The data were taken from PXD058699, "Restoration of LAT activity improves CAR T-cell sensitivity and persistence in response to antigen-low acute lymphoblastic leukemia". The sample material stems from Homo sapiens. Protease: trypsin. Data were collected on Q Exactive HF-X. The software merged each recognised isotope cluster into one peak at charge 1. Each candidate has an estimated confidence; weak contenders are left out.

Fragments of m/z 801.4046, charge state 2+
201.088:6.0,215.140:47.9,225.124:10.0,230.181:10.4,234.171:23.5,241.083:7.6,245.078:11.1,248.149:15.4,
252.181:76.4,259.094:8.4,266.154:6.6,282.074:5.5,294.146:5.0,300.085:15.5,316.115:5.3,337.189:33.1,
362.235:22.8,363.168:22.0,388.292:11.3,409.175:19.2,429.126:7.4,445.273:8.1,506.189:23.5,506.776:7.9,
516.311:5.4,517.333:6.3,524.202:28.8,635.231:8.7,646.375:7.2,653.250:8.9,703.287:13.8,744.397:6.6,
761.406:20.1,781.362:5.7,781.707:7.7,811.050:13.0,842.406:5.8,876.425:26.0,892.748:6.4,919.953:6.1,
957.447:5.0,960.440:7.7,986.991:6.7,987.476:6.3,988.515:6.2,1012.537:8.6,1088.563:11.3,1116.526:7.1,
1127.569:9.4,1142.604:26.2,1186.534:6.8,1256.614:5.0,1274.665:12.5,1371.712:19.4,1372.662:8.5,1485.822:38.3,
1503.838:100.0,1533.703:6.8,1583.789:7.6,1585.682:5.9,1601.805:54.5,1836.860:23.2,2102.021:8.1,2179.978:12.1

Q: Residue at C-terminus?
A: K, lysine.

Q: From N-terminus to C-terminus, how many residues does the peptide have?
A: Its length is 14 residues.

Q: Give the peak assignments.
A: 362.235 y3, 1186.534 y10, 230.181 b2, 761.406 b7, 445.273 y4-H3PO4, 516.311 y5-H3PO4, 1088.563 y10-H3PO4, 1274.665 y12-H3PO4, 1371.712 y13-H3PO4, 1142.604 b11-H3PO4, 1601.805 precursor

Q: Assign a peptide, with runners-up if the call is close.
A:
1. K[Label:2H(4)]PSVSEEVQAT[Phospho]PNK[Label:2H(4)] - secure, 99%

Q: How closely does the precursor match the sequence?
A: Compared with the calculated m/z (801.4047), the error amounts to -0.2 ppm.

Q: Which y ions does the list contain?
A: y3 and y10.

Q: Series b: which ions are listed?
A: b2 and b7.

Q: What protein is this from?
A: G patch domain-containing protein 8 (GPATCH8, Q9UKJ3), residues 1105 to 1118.